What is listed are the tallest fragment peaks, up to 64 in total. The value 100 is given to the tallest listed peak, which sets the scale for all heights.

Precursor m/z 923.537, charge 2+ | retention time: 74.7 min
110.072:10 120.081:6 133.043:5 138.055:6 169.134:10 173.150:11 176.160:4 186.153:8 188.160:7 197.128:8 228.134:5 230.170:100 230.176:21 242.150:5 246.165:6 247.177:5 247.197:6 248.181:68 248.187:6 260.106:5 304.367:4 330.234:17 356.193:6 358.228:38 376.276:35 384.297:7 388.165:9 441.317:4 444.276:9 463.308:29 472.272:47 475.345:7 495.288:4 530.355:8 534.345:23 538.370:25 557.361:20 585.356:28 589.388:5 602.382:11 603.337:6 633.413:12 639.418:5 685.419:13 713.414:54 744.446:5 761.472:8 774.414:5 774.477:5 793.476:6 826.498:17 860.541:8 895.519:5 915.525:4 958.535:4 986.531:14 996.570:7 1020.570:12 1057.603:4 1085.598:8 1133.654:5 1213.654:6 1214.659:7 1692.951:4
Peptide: (+229.16)-QNLQIC(+57.02)VQVASK(+229.16)
Confidence: possible
Competing matches: (+229.16)-QNLQLC(+57.02)VQVASK(+229.16) [possible]
What each peak is (top candidate): 133.04 [Imm-C(cam)]; 228.13 [int. NL]; 230.17 [cleaved tag]; 242.15 [int. LQ]; 260.11 [int. C(+57.02)V]; 330.23 [a1]; 356.19 [int. NLQ]; 358.23 [b1]; 376.28 [y1]; 388.17 [int. C(+57.02)VQ]; 444.28 [a2]; 463.31 [y2]; 472.27 [b2]; 534.35 [y3]; 557.36 [a3]; 585.36 [b3]; 633.41 [y4]; 685.42 [a4]; 713.41 [b4]; 744.45 [y5-NH3]; 761.47 [y5]; 826.50 [b5]; 860.54 [y6]; 958.54 [a6]; 986.53 [b6]; 1020.57 [y7]; 1057.60 [a7]; 1085.60 [b7]; 1133.65 [y8]; 1213.65 [b8]; 1214.66 [b8+i]

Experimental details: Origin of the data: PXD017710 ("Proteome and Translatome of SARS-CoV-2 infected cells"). Taxon: Homo sapiens. The sample: run type: fraction series; material: cells; fraction: 6. Proteins were subjected to digestion with trypsin. Note that the data were acquired on Q Exactive HF with HCD fragmentation.